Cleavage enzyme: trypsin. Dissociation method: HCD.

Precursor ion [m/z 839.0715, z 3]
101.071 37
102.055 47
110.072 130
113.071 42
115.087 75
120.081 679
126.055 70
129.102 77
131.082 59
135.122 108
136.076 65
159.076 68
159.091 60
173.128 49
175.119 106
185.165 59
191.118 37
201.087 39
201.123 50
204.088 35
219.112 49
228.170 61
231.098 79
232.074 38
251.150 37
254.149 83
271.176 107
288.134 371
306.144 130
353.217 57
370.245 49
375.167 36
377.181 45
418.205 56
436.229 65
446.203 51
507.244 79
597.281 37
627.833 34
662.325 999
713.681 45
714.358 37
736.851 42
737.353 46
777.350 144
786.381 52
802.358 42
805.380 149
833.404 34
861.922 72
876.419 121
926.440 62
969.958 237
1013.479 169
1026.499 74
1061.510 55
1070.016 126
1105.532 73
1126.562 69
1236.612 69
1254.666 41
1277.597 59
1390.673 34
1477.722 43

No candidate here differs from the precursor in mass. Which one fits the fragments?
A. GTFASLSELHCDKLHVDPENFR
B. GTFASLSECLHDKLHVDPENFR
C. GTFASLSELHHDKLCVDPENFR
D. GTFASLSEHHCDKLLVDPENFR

A; GTFASLSELHCDKLHVDPENFR.

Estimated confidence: confident, 99%
Peak annotations: y5 662.325, imm(F) 120.081, b3-H2O 288.134, y16++ 969.958, y8 1013.479, y13++ 805.380, y6 777.350, imm(H) 110.072, b3 306.144, y18++ 1070.016, y7 876.419, y1 175.119, y8++ 507.244, y17++ 1026.499, y19++ 1105.532, y14++ 861.922, y9 1126.562, b2 159.076, y3 436.229, y15++ 926.440, a2 131.082, y18-NH3++ 1061.510, y20+++ 786.381, b5-H2O 446.203, int(SL) 201.123, int(SL-CO) 173.128, int(FA) 219.112, imm(E) 102.055, y12++ iso1 737.353, b4 377.181, y12++ 736.851, y10 1254.666, int(LH) 251.150, int(FA-CO) 191.118, precursor-NH3+++ 833.404, y10++ 627.833